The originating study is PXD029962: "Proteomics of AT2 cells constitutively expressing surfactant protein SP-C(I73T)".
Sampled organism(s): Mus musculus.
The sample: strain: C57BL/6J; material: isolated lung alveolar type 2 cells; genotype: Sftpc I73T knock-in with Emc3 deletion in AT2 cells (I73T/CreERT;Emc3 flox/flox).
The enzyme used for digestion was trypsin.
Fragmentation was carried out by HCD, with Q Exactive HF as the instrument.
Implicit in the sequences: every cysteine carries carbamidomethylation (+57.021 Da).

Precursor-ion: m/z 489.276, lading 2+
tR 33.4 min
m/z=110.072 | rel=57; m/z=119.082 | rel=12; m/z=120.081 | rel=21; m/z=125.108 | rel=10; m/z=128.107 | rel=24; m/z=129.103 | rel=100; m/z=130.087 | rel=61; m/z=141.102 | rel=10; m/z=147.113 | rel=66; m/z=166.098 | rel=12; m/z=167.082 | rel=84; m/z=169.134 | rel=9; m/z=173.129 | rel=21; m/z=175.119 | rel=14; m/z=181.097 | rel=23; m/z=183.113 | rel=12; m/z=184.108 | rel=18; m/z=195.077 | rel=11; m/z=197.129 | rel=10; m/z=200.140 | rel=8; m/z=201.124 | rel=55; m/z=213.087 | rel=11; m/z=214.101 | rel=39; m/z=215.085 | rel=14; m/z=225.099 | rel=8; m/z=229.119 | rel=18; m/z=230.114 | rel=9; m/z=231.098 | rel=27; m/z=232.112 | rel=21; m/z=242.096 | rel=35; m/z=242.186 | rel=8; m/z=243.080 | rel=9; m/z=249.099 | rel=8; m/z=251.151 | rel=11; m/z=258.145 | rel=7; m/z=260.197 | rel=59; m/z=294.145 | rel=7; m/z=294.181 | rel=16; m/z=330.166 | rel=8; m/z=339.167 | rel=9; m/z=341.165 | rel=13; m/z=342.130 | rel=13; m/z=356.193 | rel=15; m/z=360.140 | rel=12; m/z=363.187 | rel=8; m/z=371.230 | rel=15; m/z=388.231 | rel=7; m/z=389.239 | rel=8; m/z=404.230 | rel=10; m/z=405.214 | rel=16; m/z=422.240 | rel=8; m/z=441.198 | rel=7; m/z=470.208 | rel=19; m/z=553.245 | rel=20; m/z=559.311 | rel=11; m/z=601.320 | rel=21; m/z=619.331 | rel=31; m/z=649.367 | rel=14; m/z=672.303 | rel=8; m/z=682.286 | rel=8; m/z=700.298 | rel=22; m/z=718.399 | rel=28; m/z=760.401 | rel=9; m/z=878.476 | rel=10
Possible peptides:
#1 VTQNIQFK, 99%
Modifications: none; Molecular formula: C44H72N12O13; Theoretical neutral mass: 976.5342 Da; Intensity explained: 33%; Backbone bonds with an ion: 6 of 7; Taxon: Mus musculus; Precursor neutral mass: 976.537 Da
Ion assignments: immonium F = 120.081 | y1-H2O = 129.103 | y1-NH3 = 130.087 | y1 = 147.113 | a2 = 173.129 | b2-H2O = 183.113 | b2 = 201.124 | y2 = 294.181 | internal-QNI = 356.193 | y3-H2O = 404.230 | y3-NH3 = 405.214 | y3 = 422.240 | y5 = 649.367 | y6-NH3 = 760.401 | y7 = 878.476